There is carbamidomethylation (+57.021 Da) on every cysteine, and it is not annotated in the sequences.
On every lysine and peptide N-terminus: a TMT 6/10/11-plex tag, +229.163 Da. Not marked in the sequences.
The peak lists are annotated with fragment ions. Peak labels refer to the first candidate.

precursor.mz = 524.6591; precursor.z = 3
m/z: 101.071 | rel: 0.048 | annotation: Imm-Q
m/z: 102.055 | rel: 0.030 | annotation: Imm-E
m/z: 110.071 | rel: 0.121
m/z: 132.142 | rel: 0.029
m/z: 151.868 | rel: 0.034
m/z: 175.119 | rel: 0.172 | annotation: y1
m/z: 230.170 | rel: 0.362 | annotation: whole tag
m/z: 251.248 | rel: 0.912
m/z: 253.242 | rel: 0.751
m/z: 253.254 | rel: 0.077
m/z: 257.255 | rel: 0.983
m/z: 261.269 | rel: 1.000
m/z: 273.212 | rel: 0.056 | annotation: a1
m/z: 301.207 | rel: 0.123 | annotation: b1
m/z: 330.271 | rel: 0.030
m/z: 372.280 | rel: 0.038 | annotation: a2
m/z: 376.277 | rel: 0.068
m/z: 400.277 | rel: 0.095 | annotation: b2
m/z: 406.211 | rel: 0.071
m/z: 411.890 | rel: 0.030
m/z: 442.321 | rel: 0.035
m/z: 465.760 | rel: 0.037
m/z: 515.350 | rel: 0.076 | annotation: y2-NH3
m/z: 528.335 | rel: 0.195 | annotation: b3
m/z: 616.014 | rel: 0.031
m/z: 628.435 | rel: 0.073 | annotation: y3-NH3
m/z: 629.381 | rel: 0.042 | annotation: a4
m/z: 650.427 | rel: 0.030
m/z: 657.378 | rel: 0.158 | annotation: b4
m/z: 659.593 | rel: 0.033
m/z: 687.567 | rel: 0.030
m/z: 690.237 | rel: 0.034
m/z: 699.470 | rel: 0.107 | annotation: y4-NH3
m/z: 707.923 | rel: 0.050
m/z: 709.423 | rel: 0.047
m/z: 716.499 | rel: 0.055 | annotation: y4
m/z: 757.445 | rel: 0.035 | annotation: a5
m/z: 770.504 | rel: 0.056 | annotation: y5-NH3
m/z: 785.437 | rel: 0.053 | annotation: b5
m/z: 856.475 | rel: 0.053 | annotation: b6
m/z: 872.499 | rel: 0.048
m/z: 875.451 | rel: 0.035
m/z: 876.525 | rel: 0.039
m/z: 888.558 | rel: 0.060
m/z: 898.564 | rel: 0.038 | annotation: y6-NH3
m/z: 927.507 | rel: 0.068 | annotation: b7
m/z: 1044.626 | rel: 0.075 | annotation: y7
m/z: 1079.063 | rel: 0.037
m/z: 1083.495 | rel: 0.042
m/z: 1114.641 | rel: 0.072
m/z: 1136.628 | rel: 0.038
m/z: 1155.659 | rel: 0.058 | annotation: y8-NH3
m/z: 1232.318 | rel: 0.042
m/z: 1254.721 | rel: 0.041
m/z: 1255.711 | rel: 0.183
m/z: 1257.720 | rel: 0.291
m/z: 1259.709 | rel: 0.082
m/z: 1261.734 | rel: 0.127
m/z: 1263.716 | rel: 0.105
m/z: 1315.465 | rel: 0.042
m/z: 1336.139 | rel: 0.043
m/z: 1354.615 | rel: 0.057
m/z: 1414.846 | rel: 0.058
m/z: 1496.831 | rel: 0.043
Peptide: AVQEQAALKR
Chance of being right: 99%
Other candidates: nothing close
Modifications: only the fixed ones
Molecular formula: C63[13C]8H124N18[15N]2O19
Calculated mass: 1570.9561 Da
Mass error: -0.4 ppm
Cleavages seen: 8 of 9
From protein: Ion transport domain-containing protein (MGAL_10B009015, A0A8B6GIP7)
Residues: 1150-1159
Taxon: Mytilus galloprovincialis
Residues the ladder does not order: L8-K9

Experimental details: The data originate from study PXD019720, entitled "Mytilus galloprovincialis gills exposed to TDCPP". Taxon: Mytilus galloprovincialis. Peptides were generated by digestion with trypsin. MS/MS acquired on LTQ Orbitrap Elite.